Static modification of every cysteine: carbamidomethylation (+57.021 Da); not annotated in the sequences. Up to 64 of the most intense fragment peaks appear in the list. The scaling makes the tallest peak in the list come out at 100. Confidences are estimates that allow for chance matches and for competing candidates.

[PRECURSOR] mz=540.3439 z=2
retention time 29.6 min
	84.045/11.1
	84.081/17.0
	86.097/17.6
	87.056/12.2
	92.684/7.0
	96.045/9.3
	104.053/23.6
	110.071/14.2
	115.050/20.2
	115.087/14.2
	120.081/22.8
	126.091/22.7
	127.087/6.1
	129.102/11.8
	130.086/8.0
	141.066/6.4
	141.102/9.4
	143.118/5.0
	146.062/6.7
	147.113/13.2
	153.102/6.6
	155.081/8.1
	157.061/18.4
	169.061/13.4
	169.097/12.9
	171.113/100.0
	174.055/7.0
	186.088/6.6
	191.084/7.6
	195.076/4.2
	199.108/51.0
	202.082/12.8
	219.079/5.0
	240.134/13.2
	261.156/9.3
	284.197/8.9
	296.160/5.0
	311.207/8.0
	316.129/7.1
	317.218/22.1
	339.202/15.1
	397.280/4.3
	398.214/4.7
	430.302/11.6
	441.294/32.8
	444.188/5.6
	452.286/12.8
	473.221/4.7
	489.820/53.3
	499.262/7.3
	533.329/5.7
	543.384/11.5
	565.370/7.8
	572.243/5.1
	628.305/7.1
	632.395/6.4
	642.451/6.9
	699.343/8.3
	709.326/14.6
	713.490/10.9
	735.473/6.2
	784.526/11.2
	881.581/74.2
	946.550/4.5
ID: TPPAAVLLK[Acetyl]K, 90%
Molecular formula: C51H90N12O13
Error: -1.7 ppm
Share of listed intensity explained: 62%
Cleavages seen: 9 of 9
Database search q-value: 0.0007
Observed mass: 1078.673 Da
Residues whose order the peaks leave open: none
What each peak is:
  84.081 immonium K-NH3
  86.097 immonium L/I
  126.091 immonium K(ac)-NH3
  129.102 y1-H2O
  130.086 y1-NH3
  141.102 int. PA-CO
  143.118 immonium K(ac)
  147.113 y1
  169.097 int. PA
  171.113 a2
  199.108 b2
  240.134 int. PAA
  284.197 int. LK[Acetyl]
  296.160 b3
  317.218 y2
  339.202 int. PAAV
  397.280 int. LLK[Acetyl]
  430.302 y3
  441.294 y8²⁺
  452.286 int. PAAVL
  489.820 y9²⁺
  543.384 y4
  565.370 int. PAAVLL
  642.451 y5
  713.490 y6
  784.526 y7
  881.581 y8

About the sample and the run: The sample: method: data-dependent acquisition. Digestion was done with trypsin. Ions fragmented via HCD.